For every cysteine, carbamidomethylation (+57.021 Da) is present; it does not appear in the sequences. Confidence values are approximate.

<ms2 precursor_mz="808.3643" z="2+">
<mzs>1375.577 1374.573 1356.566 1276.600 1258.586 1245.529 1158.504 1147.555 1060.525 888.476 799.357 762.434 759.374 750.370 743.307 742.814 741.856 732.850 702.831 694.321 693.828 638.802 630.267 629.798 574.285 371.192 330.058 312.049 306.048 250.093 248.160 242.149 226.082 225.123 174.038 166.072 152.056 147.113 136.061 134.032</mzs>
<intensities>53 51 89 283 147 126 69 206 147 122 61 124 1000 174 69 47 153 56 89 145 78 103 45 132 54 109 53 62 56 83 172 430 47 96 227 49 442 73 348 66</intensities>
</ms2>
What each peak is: 147.113 y1+ | 248.160 y2+ | 762.434 y7+ | 1158.504 y11+ | 1245.529 y12+ | 1374.573 y13+ | 242.149 b2+ | 371.192 b3+ | 630.267 b6+ | 888.476 y9-H3PO4+ | 1060.525 y11-H3PO4+ | 1147.555 y12-H3PO4+ | 574.285 y12-H3PO4++ | 1276.600 y13-H3PO4+ | 1356.566 y13-H2O+ | 638.802 y13-H3PO4++ | 702.831 y14-H3PO4++ | 742.814 y14-H2O++ | 743.307 y14-NH3++ | 225.123 b2-NH3+ | 759.374 precursor-H3PO4++ | 799.357 precursor-H2O++ | 1375.577 y13+ iso1
Top hit: LQESGDGS[Phospho]GKESITK [very likely, 85%] or LQESGDGSGKES[Phospho]ITK [long shot, 10%]
Mods: phosphorylation on S8; Molecular formula: C62H107N18O30P; Calculated mass: 1614.7138 Da; Error: +0.1 ppm; Share of listed intensity explained: 61%; Bonds covered: 7 of 14; Observed mass: 1614.714 Da; Order not shown by the fragments: L1-Q2, G5-D6, G7-S8, G9-I13

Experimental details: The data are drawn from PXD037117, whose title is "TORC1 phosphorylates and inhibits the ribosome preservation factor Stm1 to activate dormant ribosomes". Organisms in this study: Saccharomyces cerevisiae and Homo sapiens. Experimental condition: extract: phosphopeptides (Fe(III)-IMAC enrichment). Data were collected on Orbitrap Fusion Lumos.